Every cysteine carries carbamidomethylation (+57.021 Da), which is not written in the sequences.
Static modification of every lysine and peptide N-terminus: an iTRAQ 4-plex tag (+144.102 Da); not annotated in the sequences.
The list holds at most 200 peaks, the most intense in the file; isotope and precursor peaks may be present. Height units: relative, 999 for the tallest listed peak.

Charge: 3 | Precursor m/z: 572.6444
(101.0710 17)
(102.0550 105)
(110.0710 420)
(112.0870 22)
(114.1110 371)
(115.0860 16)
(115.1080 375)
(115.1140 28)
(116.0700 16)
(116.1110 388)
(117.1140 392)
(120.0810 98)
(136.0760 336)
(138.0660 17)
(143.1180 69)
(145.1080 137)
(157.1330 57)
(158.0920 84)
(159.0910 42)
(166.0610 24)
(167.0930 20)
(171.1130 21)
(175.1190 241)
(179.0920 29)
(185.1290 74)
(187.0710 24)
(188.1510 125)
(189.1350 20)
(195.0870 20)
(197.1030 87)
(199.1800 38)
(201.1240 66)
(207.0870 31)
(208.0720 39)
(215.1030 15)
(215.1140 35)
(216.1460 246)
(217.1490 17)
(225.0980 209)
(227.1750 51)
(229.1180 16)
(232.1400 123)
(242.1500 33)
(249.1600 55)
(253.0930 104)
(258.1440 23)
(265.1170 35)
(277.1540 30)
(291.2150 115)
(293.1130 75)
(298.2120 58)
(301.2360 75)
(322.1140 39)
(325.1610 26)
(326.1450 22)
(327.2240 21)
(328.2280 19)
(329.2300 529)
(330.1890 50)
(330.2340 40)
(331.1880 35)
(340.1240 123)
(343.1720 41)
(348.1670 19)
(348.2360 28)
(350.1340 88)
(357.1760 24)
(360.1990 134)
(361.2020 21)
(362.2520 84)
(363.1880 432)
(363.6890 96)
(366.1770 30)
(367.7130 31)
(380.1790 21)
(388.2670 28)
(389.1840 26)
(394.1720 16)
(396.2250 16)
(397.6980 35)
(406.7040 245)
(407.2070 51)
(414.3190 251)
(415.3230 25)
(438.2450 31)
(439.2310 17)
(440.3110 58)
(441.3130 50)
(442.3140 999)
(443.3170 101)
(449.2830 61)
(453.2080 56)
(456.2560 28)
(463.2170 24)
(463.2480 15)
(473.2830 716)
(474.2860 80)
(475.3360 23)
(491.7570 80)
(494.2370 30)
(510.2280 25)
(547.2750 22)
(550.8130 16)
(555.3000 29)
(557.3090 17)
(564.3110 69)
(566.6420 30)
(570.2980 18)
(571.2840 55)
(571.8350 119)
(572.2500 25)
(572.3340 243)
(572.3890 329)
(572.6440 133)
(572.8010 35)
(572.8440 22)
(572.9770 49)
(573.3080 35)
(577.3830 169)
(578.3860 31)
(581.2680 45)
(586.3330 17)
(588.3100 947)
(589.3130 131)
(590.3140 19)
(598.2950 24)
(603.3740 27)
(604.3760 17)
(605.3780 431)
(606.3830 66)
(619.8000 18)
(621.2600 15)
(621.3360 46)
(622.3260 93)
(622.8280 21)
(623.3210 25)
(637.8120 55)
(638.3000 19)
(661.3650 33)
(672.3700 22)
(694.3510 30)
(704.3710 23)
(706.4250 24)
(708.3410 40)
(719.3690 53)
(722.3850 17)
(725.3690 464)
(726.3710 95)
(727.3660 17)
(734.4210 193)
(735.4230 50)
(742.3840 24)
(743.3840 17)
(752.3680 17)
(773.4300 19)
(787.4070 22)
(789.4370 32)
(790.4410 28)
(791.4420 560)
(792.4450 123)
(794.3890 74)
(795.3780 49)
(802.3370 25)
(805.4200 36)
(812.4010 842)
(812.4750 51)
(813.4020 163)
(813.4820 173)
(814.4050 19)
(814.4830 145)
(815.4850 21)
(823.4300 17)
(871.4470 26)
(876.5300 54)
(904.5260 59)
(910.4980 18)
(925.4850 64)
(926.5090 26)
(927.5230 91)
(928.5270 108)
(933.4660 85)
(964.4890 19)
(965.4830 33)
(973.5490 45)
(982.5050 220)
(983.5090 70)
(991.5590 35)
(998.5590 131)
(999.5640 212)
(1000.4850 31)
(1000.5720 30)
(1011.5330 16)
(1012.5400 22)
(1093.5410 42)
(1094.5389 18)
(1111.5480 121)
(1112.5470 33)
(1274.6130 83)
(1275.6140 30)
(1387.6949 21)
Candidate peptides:
1. ALLYEGISHDLQGR - very high
Molecular formula: C73[13C]3H122N21[15N]O23
Monoisotopic mass: 1714.9124 Da
Matched intensity: 78%
Backbone bonds with an ion: 13 of 13
From protein: Protein SPMIP1 (Spmip1, B9EJX3)
Residues: 98-111
Protein's organism: Mus musculus
Fragment ions: immonium Q (101.0710), immonium E (102.0550), immonium H (110.0710), immonium R-NH3 (112.0870), tag reporter (114.1110), tag reporter (115.1080), tag reporter (115.1140), tag reporter (116.1110), tag reporter (117.1140), immonium Y (136.0760), internal-GI-CO (143.1180), intact tag (145.1080), y1-NH3+ (158.0920), internal-GI (171.1130), y1+ (175.1190), internal-EG (187.0710), a1+ (188.1510), internal-SH-CO (197.1030), internal-LL-CO (199.1800), internal-IS (201.1240), internal-SH-H2O (207.0870), y2-NH3+ (215.1140), b1+ (216.1460), b1+ 13C (217.1490), internal-SH (225.0980), internal-LL (227.1750), internal-DL (229.1180), y2+ (232.1400), internal-LQ (242.1500), internal-LY-CO (249.1600), internal-HD (253.0930), internal-GIS (258.1440), internal-YE-CO (265.1170), internal-LY (277.1540), internal-YE (293.1130), a2+ (301.2360), internal-SHD-H2O (322.1140), b2+ (329.2300), b2+ 13C (330.2340), internal-SHD (340.1240), y3-NH3+ (343.1720), internal-YEG (350.1340), internal-DLQ (357.1760), y3+ (360.1990), y3+ 13C (361.2020), y6++ (363.1880), y6++ 13C (363.6890), internal-HDL (366.1770), y7-H2O++ (397.6980), y7++ (406.7040), y7++ 13C (407.2070), a3+ (414.3190), a3+ 13C (415.3230), b3+ (442.3140), b3+ 13C (443.3170), internal-ISHD (453.2080), y4-NH3+ (456.2560), internal-LYEG (463.2170), y8++ (463.2480), y4+ (473.2830), y4+ 13C (474.2860), y9++ (491.7570), internal-HDLQ (494.2370), y10-H2O++ (547.2750), precursor-H2O+++ (566.6420), y5-H2O+ (570.2980), precursor+++ (572.6440), precursor+++ 13C (572.9770), precursor+++ 13C2 (573.3080), a4+ (577.3830), a4+ 13C (578.3860), y5+ (588.3100), y5+ 13C (589.3130), y5+ 13C2 (590.3140), b4+ (605.3780), b4+ 13C (606.3830), b10++ (622.3260), b10++ 13C (622.8280), y11++ (637.8120), y12++ (694.3510), a5+ (706.4250), y6-NH3+ (708.3410), y6+ (725.3690), y6+ 13C (726.3710), b5+ (734.4210), b5+ 13C (735.4230), y13-NH3++ (742.3840), b6-H2O+ (773.4300), b6+ (791.4420), b6+ 13C (792.4450), y7-H2O+ (794.3890), y7-NH3+ (795.3780), y7+ (812.4010), y7+ 13C (813.4020), y7+ 13C2 (814.4050), a7+ (876.5300), b7+ (904.5260), y8+ (925.4850), y9-H2O+ (964.4890), y9-NH3+ (965.4830), b8-H2O+ (973.5490), y9+ (982.5050), y9+ 13C (983.5090), b8+ (991.5590), y10-H2O+ (1093.5410), y10-H2O+ 13C (1094.5389), y10+ (1111.5480), y10+ 13C (1112.5470), y11+ (1274.6130), y11+ 13C (1275.6140), y12+ (1387.6949)

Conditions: organism=Mus musculus. Sample details: material: sperm; itraq mix: Cmtm4 knockout and wild type. Digestion protease: trypsin. Instrument = Q Exactive.